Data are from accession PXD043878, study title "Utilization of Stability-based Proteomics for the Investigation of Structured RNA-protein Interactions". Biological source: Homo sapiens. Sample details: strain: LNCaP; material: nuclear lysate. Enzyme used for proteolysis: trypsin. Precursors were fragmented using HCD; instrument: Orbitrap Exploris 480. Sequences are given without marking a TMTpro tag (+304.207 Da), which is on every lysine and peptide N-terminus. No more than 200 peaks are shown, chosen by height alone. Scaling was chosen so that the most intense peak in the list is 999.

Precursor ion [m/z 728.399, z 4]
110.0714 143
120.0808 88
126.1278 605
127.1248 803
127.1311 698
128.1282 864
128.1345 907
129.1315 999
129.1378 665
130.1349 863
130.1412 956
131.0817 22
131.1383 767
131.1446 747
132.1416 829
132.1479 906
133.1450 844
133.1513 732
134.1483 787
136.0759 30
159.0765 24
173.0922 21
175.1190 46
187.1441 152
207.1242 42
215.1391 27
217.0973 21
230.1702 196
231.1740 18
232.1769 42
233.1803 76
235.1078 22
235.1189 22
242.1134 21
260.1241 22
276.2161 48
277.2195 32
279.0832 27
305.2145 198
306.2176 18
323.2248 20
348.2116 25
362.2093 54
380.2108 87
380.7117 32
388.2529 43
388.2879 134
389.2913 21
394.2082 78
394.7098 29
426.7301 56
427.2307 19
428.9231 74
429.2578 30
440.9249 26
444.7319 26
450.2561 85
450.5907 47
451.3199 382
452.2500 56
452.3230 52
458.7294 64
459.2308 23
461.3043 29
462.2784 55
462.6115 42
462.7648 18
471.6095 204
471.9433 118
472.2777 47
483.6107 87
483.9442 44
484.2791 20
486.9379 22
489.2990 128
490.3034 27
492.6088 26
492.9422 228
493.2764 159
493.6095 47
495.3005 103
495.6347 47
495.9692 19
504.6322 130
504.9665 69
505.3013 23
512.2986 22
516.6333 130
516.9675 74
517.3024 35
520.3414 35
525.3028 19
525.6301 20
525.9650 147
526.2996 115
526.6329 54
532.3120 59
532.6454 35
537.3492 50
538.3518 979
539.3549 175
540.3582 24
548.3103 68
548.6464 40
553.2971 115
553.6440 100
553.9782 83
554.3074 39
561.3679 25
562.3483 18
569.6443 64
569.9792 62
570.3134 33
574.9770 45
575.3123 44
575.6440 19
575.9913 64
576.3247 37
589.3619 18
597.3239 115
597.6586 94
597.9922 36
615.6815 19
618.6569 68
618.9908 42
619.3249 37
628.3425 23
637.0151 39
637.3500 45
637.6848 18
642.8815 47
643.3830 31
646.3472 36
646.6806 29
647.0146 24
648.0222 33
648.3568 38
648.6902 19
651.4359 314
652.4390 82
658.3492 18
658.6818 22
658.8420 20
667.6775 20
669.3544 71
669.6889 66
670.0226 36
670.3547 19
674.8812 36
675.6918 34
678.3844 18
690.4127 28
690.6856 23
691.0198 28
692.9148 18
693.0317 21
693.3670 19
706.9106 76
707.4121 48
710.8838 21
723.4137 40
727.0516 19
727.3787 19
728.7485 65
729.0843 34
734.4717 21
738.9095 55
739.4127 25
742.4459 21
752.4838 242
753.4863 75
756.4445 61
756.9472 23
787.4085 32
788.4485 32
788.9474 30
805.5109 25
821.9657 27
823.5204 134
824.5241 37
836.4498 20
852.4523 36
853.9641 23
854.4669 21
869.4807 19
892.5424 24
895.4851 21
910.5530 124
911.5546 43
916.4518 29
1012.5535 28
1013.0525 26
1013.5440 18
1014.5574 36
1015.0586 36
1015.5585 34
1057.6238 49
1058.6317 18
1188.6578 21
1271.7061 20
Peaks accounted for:
m/z 110.0714: H immonium
m/z 120.0808: F immonium
m/z 126.1278: tag reporter
m/z 127.1248: tag reporter
m/z 127.1311: tag reporter
m/z 128.1282: tag reporter
m/z 128.1345: tag reporter
m/z 129.1315: tag reporter
m/z 129.1378: tag reporter
m/z 130.1349: tag reporter
m/z 130.1412: tag reporter
m/z 131.0817: int(SA-CO)
m/z 131.1383: tag reporter
m/z 131.1446: tag reporter
m/z 132.1416: tag reporter
m/z 132.1479: tag reporter
m/z 133.1450: tag reporter
m/z 133.1513: tag reporter
m/z 134.1483: tag reporter
m/z 159.0765: int(SA)
m/z 173.0922: int(AT)
m/z 187.1441: int(TL-CO)
m/z 207.1242: int(PH-CO)
m/z 215.1391: int(TL)
m/z 217.0973: int(FS-H2O)
m/z 235.1078: int(FS)
m/z 235.1189: int(PH)
m/z 242.1134: int(SAT-H2O)
m/z 260.1241: int(SAT)
m/z 279.0832: int(M(ox)M)
m/z 305.2145: tag ion
m/z 306.2176: tag ion 13C
m/z 394.2082: b4++
m/z 394.7098: b4++ 13C
m/z 450.2561: b6+++
m/z 450.5907: b6+++ 13C
m/z 451.3199: y1+
m/z 452.2500: b1+
m/z 452.3230: y1+ 13C
m/z 458.7294: b5++
m/z 459.2308: b5++ 13C
m/z 489.2990: b2-CH4SO+
m/z 490.3034: b2-CH4SO+ 13C
m/z 492.9422: b7+++
m/z 493.2764: b7+++ 13C
m/z 493.6095: b7+++ 13C2
m/z 520.3414: y2-H2O+
m/z 525.3028: a2+
m/z 525.9650: b8+++
m/z 526.2996: b8+++ 13C
m/z 526.6329: b8+++ 13C2
m/z 538.3518: y2+
m/z 539.3549: y2+ 13C
m/z 540.3582: y2+ 13C2
m/z 553.2971: b2+
m/z 561.3679: int(KQ)
m/z 562.3483: int(EK)
m/z 574.9770: b9+++
m/z 575.3123: b9+++ 13C
m/z 575.6440: b9+++ 13C2
m/z 618.6569: b10+++
m/z 618.9908: b10+++ 13C
m/z 619.3249: b10+++ 13C2
m/z 651.4359: y3+
m/z 652.4390: y3+ 13C
m/z 667.6775: b11+++
m/z 674.8812: b6++
m/z 690.4127: int(EKQ)
m/z 723.4137: b4-CH4SO+
m/z 734.4717: y4-H2O+
m/z 738.9095: b7++
m/z 739.4127: b7++ 13C
m/z 752.4838: y4+
m/z 753.4863: y4+ 13C
m/z 787.4085: b4+
m/z 788.4485: b8++
m/z 788.9474: b8++ 13C
m/z 805.5109: y5-H2O+
m/z 823.5204: y5+
m/z 824.5241: y5+ 13C
m/z 852.4523: b5-CH4SO+
m/z 892.5424: y6-H2O+
m/z 910.5530: y6+
m/z 911.5546: y6+ 13C
m/z 916.4518: b5+
m/z 1057.6238: y7+
m/z 1058.6317: y7+ 13C
m/z 1188.6578: y8+
m/z 1271.7061: y9-CH4SO+
Suggested sequence: M(ox)TPHEKQVM(ox)MFSATLSK
Confidence: 50%
Other contenders: M(ox)TPHEKQVMM(ox)FSATLSK (45%)
Too few site-determining ions to place the modification firmly.
Protein match: Spliceosome RNA helicase DDX39B (DDX39B, Q13838) | Protein's organism: Homo sapiens | Neutral mass: 2909.567 Da